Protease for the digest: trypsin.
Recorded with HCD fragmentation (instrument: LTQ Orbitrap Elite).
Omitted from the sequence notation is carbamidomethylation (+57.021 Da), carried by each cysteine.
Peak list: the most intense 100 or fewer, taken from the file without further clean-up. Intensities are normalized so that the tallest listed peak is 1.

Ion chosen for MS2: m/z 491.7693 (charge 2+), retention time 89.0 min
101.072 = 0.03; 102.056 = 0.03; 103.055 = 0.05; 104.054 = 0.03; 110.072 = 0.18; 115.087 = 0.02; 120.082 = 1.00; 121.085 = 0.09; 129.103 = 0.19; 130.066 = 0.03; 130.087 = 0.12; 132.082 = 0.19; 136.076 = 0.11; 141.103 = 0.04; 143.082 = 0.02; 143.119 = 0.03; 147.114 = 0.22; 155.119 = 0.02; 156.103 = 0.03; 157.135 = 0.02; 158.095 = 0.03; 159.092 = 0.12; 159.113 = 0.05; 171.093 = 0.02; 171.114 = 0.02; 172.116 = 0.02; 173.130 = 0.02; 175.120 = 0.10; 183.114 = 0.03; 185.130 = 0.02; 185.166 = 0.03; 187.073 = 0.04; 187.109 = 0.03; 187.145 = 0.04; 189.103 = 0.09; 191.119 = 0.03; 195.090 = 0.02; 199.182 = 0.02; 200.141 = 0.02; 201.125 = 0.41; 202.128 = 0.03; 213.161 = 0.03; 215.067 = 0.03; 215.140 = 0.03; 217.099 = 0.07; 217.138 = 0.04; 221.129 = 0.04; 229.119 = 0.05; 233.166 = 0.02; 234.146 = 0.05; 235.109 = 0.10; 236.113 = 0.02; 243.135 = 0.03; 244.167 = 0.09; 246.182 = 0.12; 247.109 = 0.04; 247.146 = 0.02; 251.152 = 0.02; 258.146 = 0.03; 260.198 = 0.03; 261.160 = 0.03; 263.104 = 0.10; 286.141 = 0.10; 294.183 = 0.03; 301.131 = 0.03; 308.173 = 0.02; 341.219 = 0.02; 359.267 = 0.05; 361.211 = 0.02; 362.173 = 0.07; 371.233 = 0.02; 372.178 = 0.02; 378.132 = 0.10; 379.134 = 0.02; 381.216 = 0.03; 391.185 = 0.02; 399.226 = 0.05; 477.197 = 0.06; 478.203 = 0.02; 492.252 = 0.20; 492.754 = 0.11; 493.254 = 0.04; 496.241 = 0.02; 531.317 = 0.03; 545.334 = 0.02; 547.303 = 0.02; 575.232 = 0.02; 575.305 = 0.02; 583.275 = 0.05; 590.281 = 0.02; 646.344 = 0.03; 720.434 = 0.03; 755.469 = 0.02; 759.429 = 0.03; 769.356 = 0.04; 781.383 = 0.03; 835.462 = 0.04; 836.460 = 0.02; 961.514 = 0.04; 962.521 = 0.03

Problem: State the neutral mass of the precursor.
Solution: In daltons, 981.524, from (m/z − 1.00728) × 2.

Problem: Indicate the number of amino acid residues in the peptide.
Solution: 8 residues long.

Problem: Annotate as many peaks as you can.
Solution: 147.114 (y1), 246.182 (y2), 359.267 (y3), 720.434 (y6), 835.462 (y7), 263.104 (b2), 378.132 (b3), 129.103 (y1-H2O), 130.087 (y1-NH3), 235.109 (a2), 362.173 (internal DFV), 477.197 (internal DDFV), 120.082 (immonium F), 121.085 (immonium F M+1), 236.113 (a2 M+1), 379.134 (b3 M+1), 478.203 (internal DDFV M+1), 836.460 (y7 M+1)

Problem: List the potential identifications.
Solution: FDDFVIVK (confidence 99%)

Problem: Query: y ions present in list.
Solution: y1, y2, y3, y6 and y7.